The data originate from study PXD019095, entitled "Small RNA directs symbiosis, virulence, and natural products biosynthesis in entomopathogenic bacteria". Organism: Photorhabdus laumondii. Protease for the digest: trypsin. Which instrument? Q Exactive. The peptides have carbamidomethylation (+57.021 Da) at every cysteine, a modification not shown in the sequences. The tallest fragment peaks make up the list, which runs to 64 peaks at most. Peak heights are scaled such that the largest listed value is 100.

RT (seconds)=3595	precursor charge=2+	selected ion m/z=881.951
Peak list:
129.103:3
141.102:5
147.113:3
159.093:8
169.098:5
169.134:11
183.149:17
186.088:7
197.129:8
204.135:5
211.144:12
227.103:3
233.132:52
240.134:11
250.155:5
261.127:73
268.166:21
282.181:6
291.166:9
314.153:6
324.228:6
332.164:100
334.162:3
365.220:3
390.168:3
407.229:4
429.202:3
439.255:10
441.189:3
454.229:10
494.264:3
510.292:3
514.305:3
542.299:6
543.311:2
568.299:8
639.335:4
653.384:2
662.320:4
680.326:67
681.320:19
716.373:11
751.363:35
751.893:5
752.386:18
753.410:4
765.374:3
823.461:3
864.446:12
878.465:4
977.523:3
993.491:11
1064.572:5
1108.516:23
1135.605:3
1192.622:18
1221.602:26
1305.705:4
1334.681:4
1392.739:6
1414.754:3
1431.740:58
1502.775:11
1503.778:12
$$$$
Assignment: M(ox)IAPILDEIAPEYSGK
How sure: 99%
PTMs: oxidation on M1 | Molecular formula: C79H127N17O26S | Calculated mass: 1761.8859 Da | Bond coverage: 13 of 15 | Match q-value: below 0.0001 | Stretches of unproven order: M1-I2, P11-E12
Labelled peaks: 332.164 b3, 261.127 b2, 680.326 y6, 1431.740 y13, 233.132 a2, 751.363 y7, 1221.602 y11, 1108.516 y10, 268.166 b3-CH4SO, 681.320 y6 isotope, 183.149 internal-PI-CO, 211.144 internal-PI, 1503.778 y14 isotope, 864.446 y8, 993.491 y9, 716.373 y13++, 1502.775 y14, 454.229 y4, 439.255 internal-PILD, 291.166 y3, 197.129 b2-CH4SO, 568.299 internal-PILDE, 324.228 internal-PIL, 282.181 internal-IAP, 314.153 b3-H2O, 542.299 b5, 169.098 internal-AP, 141.102 internal-AP-CO, 751.893 y14++, 204.135 y2, 1334.681 y12, 662.320 y6-H2O, 147.113 y1, 514.305 a5, 227.103 internal-PE, 129.103 y1-H2O, 429.202 internal-DEIA, 365.220 b4-CH4SO, 390.168 internal-PEY, 543.311 b5 isotope